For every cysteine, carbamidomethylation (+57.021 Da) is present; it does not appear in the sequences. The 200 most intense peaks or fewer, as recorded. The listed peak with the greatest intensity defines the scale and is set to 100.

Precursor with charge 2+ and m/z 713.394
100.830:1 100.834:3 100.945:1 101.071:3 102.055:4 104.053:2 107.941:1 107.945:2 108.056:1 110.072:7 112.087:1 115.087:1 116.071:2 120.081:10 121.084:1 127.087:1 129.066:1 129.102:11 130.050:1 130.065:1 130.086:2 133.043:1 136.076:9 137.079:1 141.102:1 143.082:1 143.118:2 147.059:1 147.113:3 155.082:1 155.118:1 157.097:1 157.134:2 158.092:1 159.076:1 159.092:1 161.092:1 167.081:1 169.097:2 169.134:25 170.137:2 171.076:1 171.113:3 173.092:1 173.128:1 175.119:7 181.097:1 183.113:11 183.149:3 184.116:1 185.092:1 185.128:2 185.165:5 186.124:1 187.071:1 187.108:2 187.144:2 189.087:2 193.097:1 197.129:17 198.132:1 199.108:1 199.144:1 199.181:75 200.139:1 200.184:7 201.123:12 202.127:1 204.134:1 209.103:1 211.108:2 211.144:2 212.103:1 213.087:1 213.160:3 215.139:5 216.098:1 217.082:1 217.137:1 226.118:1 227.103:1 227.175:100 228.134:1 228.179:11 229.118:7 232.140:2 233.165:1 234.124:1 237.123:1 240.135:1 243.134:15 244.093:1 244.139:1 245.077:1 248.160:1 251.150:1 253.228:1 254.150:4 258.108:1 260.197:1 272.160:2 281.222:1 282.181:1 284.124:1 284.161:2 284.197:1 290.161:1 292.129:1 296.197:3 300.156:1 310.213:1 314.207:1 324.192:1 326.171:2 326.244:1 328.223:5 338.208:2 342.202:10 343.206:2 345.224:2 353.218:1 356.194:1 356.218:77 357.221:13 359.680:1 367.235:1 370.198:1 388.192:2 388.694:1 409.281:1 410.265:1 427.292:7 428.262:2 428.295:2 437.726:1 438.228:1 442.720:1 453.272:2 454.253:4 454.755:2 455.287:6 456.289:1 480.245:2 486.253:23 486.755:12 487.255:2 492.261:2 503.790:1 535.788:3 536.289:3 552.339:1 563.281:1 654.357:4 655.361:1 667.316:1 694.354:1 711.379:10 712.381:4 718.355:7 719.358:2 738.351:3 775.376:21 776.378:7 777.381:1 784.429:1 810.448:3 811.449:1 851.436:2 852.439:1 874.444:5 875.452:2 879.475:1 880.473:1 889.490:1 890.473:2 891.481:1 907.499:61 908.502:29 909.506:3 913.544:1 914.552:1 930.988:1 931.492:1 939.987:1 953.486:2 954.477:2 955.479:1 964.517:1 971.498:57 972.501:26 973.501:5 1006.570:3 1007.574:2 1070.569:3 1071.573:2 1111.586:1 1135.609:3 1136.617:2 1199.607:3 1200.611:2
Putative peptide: ILEVPVGPEM[Oxidation]LGR
Confidence in the match: very high, 99%
Mods: oxidation on M10
Molecular formula: C63H108N16O19S
Theoretical neutral mass: 1424.7697 Da
Matched intensity: 83%
Cleavages seen: 10 of 12
From protein: ATP synthase subunit alpha (atpA, B6EHT9)
Residues: 94-106
What each peak is: 175.119 y1 | 232.140 y2 | 345.224 y3 | 492.261 y4 | 718.355 y6 | 359.680 y6²⁺ | 775.376 y7 | 388.192 y7²⁺ | 874.444 y8 | 437.726 y8²⁺ | 971.498 y9 | 486.253 y9²⁺ | 1070.569 y10 | 535.788 y10²⁺ | 1199.607 y11 | 227.175 b2 | 356.218 b3 | 455.287 b4 | 552.339 b5 | 158.092 y1-NH3 | 428.262 y4-CH4SO | 654.357 y6-CH4SO | 711.379 y7-CH4SO | 356.194 y7-CH4SO²⁺ | 810.448 y8-CH4SO | 907.499 y9-CH4SO | 953.486 y9-H2O | 954.477 y9-NH3 | 454.253 y9-CH4SO²⁺ | 1006.570 y10-CH4SO | 503.790 y10-CH4SO²⁺ | 1135.609 y11-CH4SO | 338.208 b3-H2O | 199.181 a2 | 328.223 a3 | 427.292 a4 | 127.087 internal GP-CO | 129.102 internal VG-CO | 143.118 internal LG-CO | 155.082 internal GP | 157.097 internal VG | 169.134 internal VP-CO | 171.113 internal LG | 197.129 internal VP | 199.108 internal PE-CO | 201.123 internal EV-CO | 211.108 internal EV-H2O | 215.139 internal LE-CO | 227.103 internal PE | 229.118 internal EV | 243.134 internal LE | 254.150 internal PVG | 284.124 internal GPE | 296.197 internal VPV | 324.192 internal LEV-H2O | 326.171 internal EVP | 342.202 internal LEV | 353.218 internal VPVG | 480.245 internal PVGPE | 102.055 imm(E) | 104.053 imm(M) | 112.087 imm(R-NH3) | 170.137 internal VP-CO+i | 198.132 internal VP+i | 200.184 a2+i | 202.127 internal EV-CO+i | 228.179 b2+i | 244.139 internal LE+i | 343.206 internal LEV+i | 357.221 b3+i | 388.694 y7²⁺+i | 428.295 a4+i | 438.228 y8²⁺+i | 454.755 y9-CH4SO²⁺+i | 456.289 b4+i | 486.755 y9²⁺+i | 487.255 y9²⁺+2i | 536.289 y10²⁺+i | 655.361 y6-CH4SO+i | 712.381 y7-CH4SO+i | 719.358 y6+i | 776.378 y7+i | 777.381 y7+2i | 811.449 y8-CH4SO+i | 875.452 y8+i | 908.502 y9-CH4SO+i | 909.506 y9-CH4SO+2i | 955.479 y9-NH3+i | 972.501 y9+i | 973.501 y9+2i | 1007.574 y10-CH4SO+i | 1071.573 y10+i | 1136.617 y11-CH4SO+i | 1200.611 y11+i

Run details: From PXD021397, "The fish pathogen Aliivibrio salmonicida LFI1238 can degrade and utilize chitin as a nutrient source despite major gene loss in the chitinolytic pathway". organism=Aliivibrio salmonicida LFI1238. Conditions of this sample: strain: LFI1238; medium: minimal medium with 1% beta-chitin as sole carbon source; time: mid-exponential phase. The digesting enzyme was trypsin. Note that the data were acquired on Q Exactive with HCD fragmentation.